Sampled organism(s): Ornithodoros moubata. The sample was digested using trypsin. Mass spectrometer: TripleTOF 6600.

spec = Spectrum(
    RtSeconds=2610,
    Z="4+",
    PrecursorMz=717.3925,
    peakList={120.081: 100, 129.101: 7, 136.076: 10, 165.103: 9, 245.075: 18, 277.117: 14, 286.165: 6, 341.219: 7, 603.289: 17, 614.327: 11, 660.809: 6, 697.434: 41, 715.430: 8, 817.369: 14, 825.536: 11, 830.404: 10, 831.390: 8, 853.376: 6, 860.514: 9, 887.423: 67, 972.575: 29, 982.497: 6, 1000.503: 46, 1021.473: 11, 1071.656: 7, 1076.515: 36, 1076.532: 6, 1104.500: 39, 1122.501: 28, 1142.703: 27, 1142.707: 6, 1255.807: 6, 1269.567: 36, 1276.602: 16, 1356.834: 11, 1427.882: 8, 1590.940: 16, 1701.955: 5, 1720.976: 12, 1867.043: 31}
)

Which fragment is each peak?
y6+ (697.434); y7+ (825.536); y9+ (1071.656); y10+ (1142.703); y11+ (1255.807); y12+ (1356.834); y13+ (1427.882); y14+ (1590.940); y15++ (860.514); y16+ (1867.043); b6+ (614.327); b8+ (830.404); b9+ (887.423); b10+ (1000.503); b12+ (1276.602); y15-H2O+ (1701.955); b10-H2O+ (982.497); b20-H2O++ (1076.532); FE internal (277.117); imm. F (120.081); imm. Y (136.076)

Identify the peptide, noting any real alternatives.
* RLGTADTDGIFEYATLAVFKPQLAIR | 0.99

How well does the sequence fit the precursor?
Expected m/z 717.3920; deviation +0.7 ppm.